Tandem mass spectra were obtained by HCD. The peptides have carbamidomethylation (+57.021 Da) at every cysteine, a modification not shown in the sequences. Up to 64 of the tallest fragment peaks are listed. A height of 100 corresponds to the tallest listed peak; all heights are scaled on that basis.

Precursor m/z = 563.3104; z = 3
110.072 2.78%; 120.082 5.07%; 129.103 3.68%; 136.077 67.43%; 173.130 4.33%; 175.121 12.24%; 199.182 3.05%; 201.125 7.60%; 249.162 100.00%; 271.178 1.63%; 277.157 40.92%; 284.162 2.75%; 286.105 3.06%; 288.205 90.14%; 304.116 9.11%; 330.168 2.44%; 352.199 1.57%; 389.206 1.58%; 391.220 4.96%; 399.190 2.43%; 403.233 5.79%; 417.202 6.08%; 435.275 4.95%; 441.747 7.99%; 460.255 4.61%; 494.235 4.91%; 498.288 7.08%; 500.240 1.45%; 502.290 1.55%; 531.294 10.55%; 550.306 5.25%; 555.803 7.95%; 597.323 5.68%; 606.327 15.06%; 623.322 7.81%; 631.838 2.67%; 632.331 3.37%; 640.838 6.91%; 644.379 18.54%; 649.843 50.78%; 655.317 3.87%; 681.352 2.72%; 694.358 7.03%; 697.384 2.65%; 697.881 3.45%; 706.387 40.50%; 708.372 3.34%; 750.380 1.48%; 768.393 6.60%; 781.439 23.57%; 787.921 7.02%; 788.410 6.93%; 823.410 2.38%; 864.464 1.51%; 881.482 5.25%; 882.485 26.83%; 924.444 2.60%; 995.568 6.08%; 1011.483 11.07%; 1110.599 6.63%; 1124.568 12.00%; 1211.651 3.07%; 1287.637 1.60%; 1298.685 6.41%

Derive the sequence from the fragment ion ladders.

The precursor at m/z 563.3104 with charge 3+ has a neutral mass of 1686.909 Da.

The y-ion series, read from the C-terminus, with a start of 19.018 (water plus a proton):
y1 175.121: +156.103 = R
y2 288.205: +113.084 = L/I
y3 403.233: +115.028 = D
y4 531.294: +128.061 = Q
y5 644.379: +113.085 = L/I
y6 781.439: +137.060 = H
y7 882.485: +101.046 = T
y8 995.568: +113.083 = L/I
y9 1110.599: +115.031 = D
y10 1211.651: +101.052 = T
y11 1298.685: +87.034 = S
Last y -> MH+ (whole peptide): 389.23 = a gap, not read here

So far the sequence reads <gap 389.23>STDLTHLQDLR, with masses in place of the unread parts. Each L may be isoleucine.

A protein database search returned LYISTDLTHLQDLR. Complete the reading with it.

LYI accounts for the 389.23 gap (calc. 389.231).
Total: 1686.894 Da calculated, 1686.909 Da from the precursor.

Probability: 0.99
Explained peaks: 175.121 = y1, 288.205 = y2, 403.233 = y3, 531.294 = y4, 644.379 = y5, 781.439 = y6, 391.220 = y6^2, 882.485 = y7, 441.747 = y7^2, 995.568 = y8, 498.288 = y8^2, 1110.599 = y9, 555.803 = y9^2, 1211.651 = y10, 606.327 = y10^2, 1298.685 = y11, 649.843 = y11^2, 706.387 = y12^2, 787.921 = y13^2, 277.157 = b2, 271.178 = y2-NH3, 597.323 = y10-H2O^2, 640.838 = y11-H2O^2, 697.384 = y12-H2O^2, 249.162 = a2, 173.130 = int(IS-CO), 201.125 = int(IS), 286.105 = int(STD-H2O), 304.116 = int(STD), 330.168 = int(TDL), 352.199 = int(LTH), 417.202 = int(ISTD), 110.072 = H immonium, 136.077 = Y immonium, 697.881 = y12-H2O^2+i